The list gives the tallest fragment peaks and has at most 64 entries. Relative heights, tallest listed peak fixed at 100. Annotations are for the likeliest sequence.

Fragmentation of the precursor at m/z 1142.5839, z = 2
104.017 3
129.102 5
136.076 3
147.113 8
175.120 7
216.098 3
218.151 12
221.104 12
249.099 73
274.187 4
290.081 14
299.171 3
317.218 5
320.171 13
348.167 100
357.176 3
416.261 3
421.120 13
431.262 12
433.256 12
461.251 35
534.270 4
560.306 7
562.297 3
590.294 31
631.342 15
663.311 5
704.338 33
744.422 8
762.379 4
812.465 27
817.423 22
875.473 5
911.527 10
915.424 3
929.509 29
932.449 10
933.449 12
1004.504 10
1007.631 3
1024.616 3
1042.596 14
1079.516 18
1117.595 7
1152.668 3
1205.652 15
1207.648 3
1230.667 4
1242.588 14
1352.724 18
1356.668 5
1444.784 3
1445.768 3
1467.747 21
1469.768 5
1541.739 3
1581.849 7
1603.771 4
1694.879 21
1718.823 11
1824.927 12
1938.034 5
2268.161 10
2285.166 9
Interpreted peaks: 147.113 -> y_1 +K, 218.151 -> y_2 +A, 317.218 -> y_3 +V, 431.262 -> y_4 +N, 560.306 -> y_5 +E, 631.342 -> y_6 +A, 744.422 -> y_7 +L, 929.509 -> y_9 +GQ, 1042.596 -> y_10 +L, 1205.652 -> y_11 +Y, 1352.724 -> y_12 +F, 1467.747 -> y_13 +D, 1694.879 -> y_15 +NL, 249.099 -> b_2 +[Gln->pyro-Glu]-QH, 348.167 -> b_3 +V, 461.251 -> b_4 +L, 590.294 -> b_5 +E, 704.338 -> b_6 +N, 817.423 -> b_7 +L, 932.449 -> b_8 +D, 1079.516 -> b_9 +F, 1242.588 -> b_10 +Y, 129.102 -> y_1-H2O, 915.424 -> b_8-NH3, 221.104 -> a_2, 320.171 -> a_3, 433.256 -> a_4, 562.297 -> a_5, 299.171 -> int. LGQ, 357.176 -> int. LEN, 136.076 -> immonium Y, 933.449 -> b_8+i
Top hit: [Gln->pyro-Glu]-QHVLENLDFYLGQLAENVAK [very strong]
Formula: C104H158N26O32
Calculated mass: 2283.1535 Da
Mass error: -0.1 ppm
Matched intensity: 74%
Backbone bonds with an ion: 17 of 19
Source protein: Lactate utilization protein B (lutB, O07021)
Order not shown by the fragments: Q1-H2, G12-Q13

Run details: Source organism: Bacillus subtilis subsp. subtilis str. 168. The peptides come from proteins digested with trypsin. Measured on Q Exactive.